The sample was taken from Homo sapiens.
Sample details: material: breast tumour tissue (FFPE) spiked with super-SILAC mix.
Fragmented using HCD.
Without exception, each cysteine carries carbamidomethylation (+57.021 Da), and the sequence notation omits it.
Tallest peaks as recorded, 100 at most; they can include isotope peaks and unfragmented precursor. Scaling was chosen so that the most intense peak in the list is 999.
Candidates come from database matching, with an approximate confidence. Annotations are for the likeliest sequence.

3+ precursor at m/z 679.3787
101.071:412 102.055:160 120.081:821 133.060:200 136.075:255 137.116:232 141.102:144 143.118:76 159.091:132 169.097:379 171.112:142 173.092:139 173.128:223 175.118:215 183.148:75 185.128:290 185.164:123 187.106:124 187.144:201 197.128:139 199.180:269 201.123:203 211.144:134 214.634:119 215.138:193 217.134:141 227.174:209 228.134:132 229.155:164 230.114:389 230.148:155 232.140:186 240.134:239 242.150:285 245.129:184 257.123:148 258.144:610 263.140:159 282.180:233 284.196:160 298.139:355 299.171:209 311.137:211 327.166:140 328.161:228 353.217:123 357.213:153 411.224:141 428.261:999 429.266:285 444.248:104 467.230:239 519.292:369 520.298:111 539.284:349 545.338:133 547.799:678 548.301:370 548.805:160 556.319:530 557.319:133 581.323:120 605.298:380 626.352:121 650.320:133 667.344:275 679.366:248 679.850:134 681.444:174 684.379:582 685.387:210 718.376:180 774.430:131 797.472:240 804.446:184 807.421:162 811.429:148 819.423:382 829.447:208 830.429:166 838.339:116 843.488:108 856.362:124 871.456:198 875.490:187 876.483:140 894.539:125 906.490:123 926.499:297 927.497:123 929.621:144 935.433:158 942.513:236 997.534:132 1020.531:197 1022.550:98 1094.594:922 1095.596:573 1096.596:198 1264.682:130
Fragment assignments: 175.118 (y1 +R) | 232.140 (y2 +G) | 428.261 (y4 +PV) | 214.634 (y4^2+) | 556.319 (y5 +Q) | 684.379 (y6 +Q) | 926.499 (y8 +EL) | 997.534 (y9 +A) | 1094.594 (y10 +P) | 547.799 (y10^2+) | 258.144 (b3 +SGL) | 357.213 (b4 +V) | 444.248 (b5 +S) | 829.447 (b9) | 667.344 (y6-NH3) | 240.134 (b3-H2O) | 626.352 (b7-H2O) | 811.429 (b9-H2O) | 1022.550 (b11-NH3) | 230.148 (a3) | 282.180 (int. LPA) | 298.139 (int. PAE) | 299.171 (int. LQG) | 411.224 (int. LPAE) | 539.284 (int. PAELQ) | 101.071 (immonium Q) | 102.055 (immonium E) | 429.266 (y4 iso1) | 548.301 (y10^2+ iso1) | 548.805 (y10^2+ iso2) | 557.319 (y5 iso1) | 685.387 (y6 iso1) | 927.497 (y8 iso1) | 1095.596 (y10 iso1) | 1096.596 (y10 iso2)
Likeliest peptide: SGLVSSLQGLPAELQQPVGR (0.99)
Elemental formula: C88H150N26O29; Calculated mass: 2035.1062 Da; Share of listed intensity explained: 46%; Measured neutral mass: 2035.114 Da